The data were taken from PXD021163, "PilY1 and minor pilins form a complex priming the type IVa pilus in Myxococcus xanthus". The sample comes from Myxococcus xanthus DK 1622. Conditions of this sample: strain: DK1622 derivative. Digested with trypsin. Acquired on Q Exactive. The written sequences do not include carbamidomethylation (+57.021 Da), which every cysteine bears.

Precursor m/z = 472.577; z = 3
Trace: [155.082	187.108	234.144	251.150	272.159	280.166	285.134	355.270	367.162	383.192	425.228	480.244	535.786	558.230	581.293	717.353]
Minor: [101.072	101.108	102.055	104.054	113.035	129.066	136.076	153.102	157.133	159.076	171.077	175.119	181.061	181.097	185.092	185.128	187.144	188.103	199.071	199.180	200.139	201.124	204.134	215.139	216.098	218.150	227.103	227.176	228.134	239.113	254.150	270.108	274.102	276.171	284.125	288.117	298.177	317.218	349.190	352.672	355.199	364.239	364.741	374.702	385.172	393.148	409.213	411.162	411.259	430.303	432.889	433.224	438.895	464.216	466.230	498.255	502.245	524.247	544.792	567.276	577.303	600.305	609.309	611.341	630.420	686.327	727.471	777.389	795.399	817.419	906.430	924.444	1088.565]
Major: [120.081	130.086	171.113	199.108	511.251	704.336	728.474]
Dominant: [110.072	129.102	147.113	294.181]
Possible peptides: {"TPEGTLIHTGDFK": "99%"}
Elemental formula: C63H98N16O21
Matched intensity: 61%
Bond coverage: 10 of 12
Source protein: Ribonuclease J (rnj, Q1DC87)
Taxon: Myxococcus xanthus
Neutral mass: 1414.709 Da
Explained peaks: 147.113 -> y1, 294.181 -> y2, 466.230 -> y4, 567.276 -> y5, 704.336 -> y6, 352.672 -> y6^2+, 817.419 -> y7, 1088.565 -> y10, 544.792 -> y10^2+, 609.309 -> y11^2+, 438.895 -> y12^3+, 199.108 -> b2, 385.172 -> b4, 425.228 -> b8^2+, 129.102 -> y1-18, 130.086 -> y1-17, 276.171 -> y2-18, 686.327 -> y6-18, 535.786 -> y10-18^2+, 600.305 -> y11-18^2+, 181.097 -> b2-18, 367.162 -> b4-18, 581.293 -> b6-18, 171.113 -> a2, 159.076 -> int. GT, 187.144 -> int. TL-28, 199.180 -> int. LI-28, 215.139 -> int. TL, 227.103 -> int. PE, 227.176 -> int. LI, 239.113 -> int. HT, 251.150 -> int. IH, 254.150 -> int. GTL-18, 270.108 -> int. EGT-18, 272.159 -> int. GTL, 274.102 -> int. TGD, 284.125 -> int. PEG, 288.117 -> int. EGT, 411.162 -> int. HTGD, 498.255 -> int. PEGTL, 611.341 -> int. PEGTLI, 101.108 -> immonium K, 102.055 -> immonium E, 110.072 -> immonium H, 120.081 -> immonium F